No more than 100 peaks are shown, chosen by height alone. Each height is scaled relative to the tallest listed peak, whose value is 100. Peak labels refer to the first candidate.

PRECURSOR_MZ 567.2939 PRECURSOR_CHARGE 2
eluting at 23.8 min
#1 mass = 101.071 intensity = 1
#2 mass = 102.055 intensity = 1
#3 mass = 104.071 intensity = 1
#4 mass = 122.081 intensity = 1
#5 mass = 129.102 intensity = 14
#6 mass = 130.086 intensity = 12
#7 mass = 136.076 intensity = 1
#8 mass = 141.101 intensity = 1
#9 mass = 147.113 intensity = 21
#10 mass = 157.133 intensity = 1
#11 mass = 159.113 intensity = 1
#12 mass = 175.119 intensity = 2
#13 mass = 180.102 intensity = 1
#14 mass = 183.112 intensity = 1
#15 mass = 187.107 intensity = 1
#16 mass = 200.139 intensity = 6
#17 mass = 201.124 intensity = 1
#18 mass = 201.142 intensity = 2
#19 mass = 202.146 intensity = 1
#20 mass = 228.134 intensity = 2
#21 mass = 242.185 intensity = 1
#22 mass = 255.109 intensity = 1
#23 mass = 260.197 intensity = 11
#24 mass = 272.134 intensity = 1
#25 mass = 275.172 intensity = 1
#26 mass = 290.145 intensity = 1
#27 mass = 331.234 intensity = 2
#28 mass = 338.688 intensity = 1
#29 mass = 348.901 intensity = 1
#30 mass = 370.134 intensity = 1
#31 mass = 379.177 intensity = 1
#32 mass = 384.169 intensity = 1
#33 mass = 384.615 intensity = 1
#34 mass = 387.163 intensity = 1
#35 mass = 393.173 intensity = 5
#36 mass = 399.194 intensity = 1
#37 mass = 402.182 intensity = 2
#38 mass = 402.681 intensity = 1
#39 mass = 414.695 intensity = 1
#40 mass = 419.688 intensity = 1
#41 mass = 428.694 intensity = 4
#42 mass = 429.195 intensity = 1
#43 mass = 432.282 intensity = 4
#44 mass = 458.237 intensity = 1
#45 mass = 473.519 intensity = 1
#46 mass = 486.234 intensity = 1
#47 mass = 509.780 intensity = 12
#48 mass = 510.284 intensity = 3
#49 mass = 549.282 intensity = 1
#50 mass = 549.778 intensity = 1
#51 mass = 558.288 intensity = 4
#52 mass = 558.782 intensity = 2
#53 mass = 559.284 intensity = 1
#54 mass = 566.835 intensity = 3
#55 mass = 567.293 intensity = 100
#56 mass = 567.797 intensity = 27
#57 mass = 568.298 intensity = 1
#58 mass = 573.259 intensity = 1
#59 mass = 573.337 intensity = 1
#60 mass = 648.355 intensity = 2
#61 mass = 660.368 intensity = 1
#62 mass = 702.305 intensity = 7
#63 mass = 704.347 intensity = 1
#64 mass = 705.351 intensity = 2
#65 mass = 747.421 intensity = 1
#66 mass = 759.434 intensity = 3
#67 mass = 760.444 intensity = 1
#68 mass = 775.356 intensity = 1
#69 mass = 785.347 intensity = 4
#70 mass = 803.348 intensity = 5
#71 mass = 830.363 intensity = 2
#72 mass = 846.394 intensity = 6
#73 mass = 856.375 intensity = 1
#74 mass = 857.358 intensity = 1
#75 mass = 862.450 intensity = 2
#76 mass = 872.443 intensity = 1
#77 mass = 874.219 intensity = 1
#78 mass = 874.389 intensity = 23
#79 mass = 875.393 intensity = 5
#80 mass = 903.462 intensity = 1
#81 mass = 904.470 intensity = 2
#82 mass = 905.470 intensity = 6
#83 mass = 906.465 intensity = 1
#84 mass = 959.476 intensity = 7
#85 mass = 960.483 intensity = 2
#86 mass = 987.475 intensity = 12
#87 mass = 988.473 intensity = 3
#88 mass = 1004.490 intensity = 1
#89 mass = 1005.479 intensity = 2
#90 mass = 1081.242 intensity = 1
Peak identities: 147.113 [y1], 260.197 [y2], 331.234 [y3], 432.282 [y4], 648.355 [y6], 747.421 [y7], 862.450 [y8], 509.780 [y9(2+)], 272.134 [b2], 387.163 [b3], 486.234 [b4], 573.259 [b5], 702.305 [b6], 803.348 [b7], 402.182 [b7(2+)], 874.389 [b8], 987.475 [b9], 129.102 [y1-H2O], 130.086 [y1-NH3], 242.185 [y2-H2O], 255.109 [b2-NH3], 370.134 [b3-NH3], 785.347 [b7-H2O], 393.173 [b7-H2O(2+)], 856.375 [b8-H2O], 857.358 [b8-NH3], 428.694 [b8-H2O(2+)], 458.237 [a4], 775.356 [a7], 846.394 [a8], 959.476 [a9], 558.288 [parent-H2O(2+)], 558.782 [parent-NH3(2+)], 567.293 [parent(2+)], 159.113 [int. VS-CO], 187.107 [int. VS], 102.055 [imm. E], 402.681 [b7(2+) M+1], 429.195 [b8-H2O(2+) M+1], 510.284 [y9(2+) M+1], 559.284 [parent-NH3(2+) M+1], 567.797 [parent(2+) M+1], 568.298 [parent(2+) M+2], 875.393 [b8 M+1], 960.483 [a9 M+1], 988.473 [b9 M+1]
Best match: DRDVSETALK
ID confidence: 0.99
Molecular formula: C46H80N14O19 | Intensity explained: 84% | Bonds covered: 9 of 9 | Order not fixed by the main ion series: none

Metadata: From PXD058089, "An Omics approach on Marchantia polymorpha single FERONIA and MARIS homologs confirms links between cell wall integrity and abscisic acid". The sample analysed here came from Marchantia polymorpha. Conditions of this sample: run type: fraction series; material: thallus with rhizoids; pooled conditions: Tak-1, Tak-2, Mpfer-1, Mpmri-1; extract: strong cation exchange fractionation; fraction: SCX fraction 6. Protease used: trypsin. Precursors were fragmented using HCD; instrument: Q Exactive Plus.